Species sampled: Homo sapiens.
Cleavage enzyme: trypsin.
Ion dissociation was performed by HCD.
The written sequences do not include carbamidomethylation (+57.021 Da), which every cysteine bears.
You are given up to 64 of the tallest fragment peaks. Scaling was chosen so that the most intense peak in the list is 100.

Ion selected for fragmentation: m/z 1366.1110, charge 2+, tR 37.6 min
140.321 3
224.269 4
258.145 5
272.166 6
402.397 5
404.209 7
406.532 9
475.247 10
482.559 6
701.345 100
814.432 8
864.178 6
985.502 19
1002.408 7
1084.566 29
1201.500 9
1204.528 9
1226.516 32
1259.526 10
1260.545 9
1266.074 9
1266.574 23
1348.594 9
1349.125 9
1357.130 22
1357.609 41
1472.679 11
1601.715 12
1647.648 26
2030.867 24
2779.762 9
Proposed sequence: AEEGGETEAQKEGSEDVGNLPEAQEK
Confidence: probable, 90%
Lower-ranked matches: none
Modifications: none; Monoisotopic mass: 2730.2104 Da; Precursor mass error: -1.1 ppm; Intensity explained: 75%; Cleavages seen: 10 of 25; From protein: SH3 domain-binding glutamic acid-rich protein (SH3BGR, P55822); Residues: 172-197; Species: Homo sapiens; Neutral mass: 2730.207 Da
Fragment matches: 701.345 y6, 1357.609 precursor-NH3^2+, 1084.566 y10, 1647.648 b16, 2030.867 b20, 1266.574 y24^2+ isotope, 1357.130 precursor-H2O^2+, 985.502 y9, 1601.715 y15, 1472.679 y14, 1259.526 b12, 475.247 y4, 1266.074 y24^2+, 814.432 y7, 1002.408 b10, 404.209 y3, 258.145 y2-H2O